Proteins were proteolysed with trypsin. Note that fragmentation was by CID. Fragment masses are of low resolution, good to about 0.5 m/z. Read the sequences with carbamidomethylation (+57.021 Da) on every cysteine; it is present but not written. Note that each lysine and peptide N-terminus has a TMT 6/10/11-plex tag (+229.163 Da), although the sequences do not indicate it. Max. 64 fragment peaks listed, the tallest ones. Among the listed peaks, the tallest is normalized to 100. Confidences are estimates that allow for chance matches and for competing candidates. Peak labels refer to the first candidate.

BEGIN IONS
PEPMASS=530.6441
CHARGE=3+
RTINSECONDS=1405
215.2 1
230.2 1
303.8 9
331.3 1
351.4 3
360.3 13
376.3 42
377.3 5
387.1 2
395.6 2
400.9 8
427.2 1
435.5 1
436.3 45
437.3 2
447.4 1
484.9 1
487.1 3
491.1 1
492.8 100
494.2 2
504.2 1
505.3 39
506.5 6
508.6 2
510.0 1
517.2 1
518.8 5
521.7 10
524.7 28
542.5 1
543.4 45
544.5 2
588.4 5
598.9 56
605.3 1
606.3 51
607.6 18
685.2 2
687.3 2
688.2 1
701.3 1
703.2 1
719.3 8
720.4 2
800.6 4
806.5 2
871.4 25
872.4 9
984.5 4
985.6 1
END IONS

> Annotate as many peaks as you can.
376.3 y1 +K; 505.3 y2 +E; 606.3 y3 +T; 303.8 y3++; 719.3 y4 +I; 360.3 y4++; 395.6 y5++ +A; 687.3 b5; 800.6 b6 +L; 400.9 b6++; 871.4 b7 +A; 436.3 b7++; 984.5 b8 +I; 492.8 b8++; 543.4 b9++ +T; 607.6 b10++ +E; 588.4 y3-H2O; 598.9 b10-H2O++; 524.7 precursor-H2O+++; 377.3 y1 iso1; 506.5 y2 iso1; 688.2 b5 iso1; 720.4 y4 iso1; 872.4 b7 iso1; 985.6 b8 iso1

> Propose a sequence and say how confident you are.
TPSGDLAITEK (99%)

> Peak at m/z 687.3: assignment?
m/z 687.3: b5, the first 5 residues (TPSGD), charge 1+.

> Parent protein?
Tyrosine-protein kinase ABL2 (ABL2, P42684), residues 864 to 874.